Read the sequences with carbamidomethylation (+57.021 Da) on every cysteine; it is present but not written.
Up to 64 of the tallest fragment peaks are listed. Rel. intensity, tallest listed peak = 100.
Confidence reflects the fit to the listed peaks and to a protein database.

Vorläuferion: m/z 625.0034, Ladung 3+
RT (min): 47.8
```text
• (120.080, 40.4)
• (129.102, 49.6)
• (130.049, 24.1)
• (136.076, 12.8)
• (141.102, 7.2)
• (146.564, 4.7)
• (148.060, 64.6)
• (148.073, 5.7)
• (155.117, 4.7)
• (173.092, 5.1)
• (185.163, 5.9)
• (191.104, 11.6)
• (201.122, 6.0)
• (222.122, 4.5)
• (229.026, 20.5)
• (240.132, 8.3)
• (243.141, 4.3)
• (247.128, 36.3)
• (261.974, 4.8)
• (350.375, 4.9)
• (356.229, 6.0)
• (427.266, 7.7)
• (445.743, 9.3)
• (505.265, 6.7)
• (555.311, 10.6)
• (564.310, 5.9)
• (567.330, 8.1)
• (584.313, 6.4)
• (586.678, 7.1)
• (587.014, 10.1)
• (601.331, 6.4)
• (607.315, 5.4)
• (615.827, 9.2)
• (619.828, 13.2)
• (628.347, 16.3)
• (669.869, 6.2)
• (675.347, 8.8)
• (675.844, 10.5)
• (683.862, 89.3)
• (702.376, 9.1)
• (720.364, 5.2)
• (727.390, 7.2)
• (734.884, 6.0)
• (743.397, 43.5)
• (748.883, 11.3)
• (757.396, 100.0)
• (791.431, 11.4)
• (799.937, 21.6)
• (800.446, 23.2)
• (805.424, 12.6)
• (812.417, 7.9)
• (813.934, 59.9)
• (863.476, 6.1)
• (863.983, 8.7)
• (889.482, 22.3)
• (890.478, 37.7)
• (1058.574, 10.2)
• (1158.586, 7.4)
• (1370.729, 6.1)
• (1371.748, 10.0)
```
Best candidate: KQVAQQEAQRAQFLVE (confidence 99%)
Mods: none; Calculated monoisotopic mass: 1871.9854 Da; Error: +1.6 ppm; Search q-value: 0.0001; Taxon: Homo sapiens; Neutral mass: 1871.988 Da
Ion assignments: b2-H2O^2 = 120.08, y1-H2O = 130.05, y1 = 148.06, b2-NH3 = 240.13, y2 = 247.13, b3 = 356.23, b4 = 427.27, b10^2 = 584.31, b11^2 = 619.83, b12-NH3^2 = 675.35, b12-NH3^2 13C = 675.84, b12^2 = 683.86, b13-NH3^2 = 748.88, b13^2 = 757.40, b14-NH3^2 = 805.42, b7 = 812.42, b14^2 = 813.93, b15^2 = 863.48, b15^2 13C = 863.98

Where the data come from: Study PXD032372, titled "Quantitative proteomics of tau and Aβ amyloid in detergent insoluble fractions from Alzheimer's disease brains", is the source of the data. Sampled organism(s): Homo sapiens. Experimental condition: material: frontal cortex; clinical group: Alzheimer's disease. Proteins were subjected to digestion with Lys-N. Precursors were fragmented using HCD; instrument: Orbitrap Eclipse.